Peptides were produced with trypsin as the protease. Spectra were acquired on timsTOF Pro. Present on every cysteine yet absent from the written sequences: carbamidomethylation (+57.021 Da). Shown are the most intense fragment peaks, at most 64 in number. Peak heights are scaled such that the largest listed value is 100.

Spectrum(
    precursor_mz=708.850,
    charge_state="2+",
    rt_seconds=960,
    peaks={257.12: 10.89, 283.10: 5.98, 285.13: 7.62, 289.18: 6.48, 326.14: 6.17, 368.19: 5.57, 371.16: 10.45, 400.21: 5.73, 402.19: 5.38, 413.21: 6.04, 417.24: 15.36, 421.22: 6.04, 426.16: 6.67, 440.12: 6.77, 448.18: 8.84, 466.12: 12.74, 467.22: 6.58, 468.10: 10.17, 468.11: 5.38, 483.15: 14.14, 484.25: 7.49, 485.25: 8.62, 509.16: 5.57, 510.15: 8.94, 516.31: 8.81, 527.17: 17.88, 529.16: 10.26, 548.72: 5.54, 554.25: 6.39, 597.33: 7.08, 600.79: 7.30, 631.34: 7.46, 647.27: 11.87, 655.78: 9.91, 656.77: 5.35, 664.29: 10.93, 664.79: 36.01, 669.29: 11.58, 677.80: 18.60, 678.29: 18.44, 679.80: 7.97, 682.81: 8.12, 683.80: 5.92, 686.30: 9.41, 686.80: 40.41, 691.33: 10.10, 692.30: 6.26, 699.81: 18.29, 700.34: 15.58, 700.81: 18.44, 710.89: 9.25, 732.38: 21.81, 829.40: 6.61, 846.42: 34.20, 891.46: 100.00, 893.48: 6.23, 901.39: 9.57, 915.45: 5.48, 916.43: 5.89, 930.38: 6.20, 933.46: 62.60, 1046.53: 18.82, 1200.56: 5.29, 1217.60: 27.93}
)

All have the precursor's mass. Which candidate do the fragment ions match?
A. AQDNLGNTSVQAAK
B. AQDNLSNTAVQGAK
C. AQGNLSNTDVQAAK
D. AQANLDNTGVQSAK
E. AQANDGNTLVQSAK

Which one? C, AQGNLSNTDVQAAK. The b and y ions that match come to 5 for A, 1 for B, 13 for C, 1 for D and 1 for E.

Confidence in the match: almost certain
Assignments: 257.12: b3, 289.18: y3, 371.16: b4, 400.21: y4-NH3, 413.21: internal QGNL, 417.24: y4, 467.22: b5-NH3, 484.25: b5, 516.31: y5, 554.25: b6-NH3, 600.79: y12-NH3++, 631.34: y6, 700.34: prec-NH3++, 732.38: y7, 829.40: y8-NH3, 846.42: y8, 901.39: b9, 915.45: y9-H2O, 916.43: y9-NH3, 933.46: y9, 1046.53: y10, 1200.56: y12-NH3, 1217.60: y12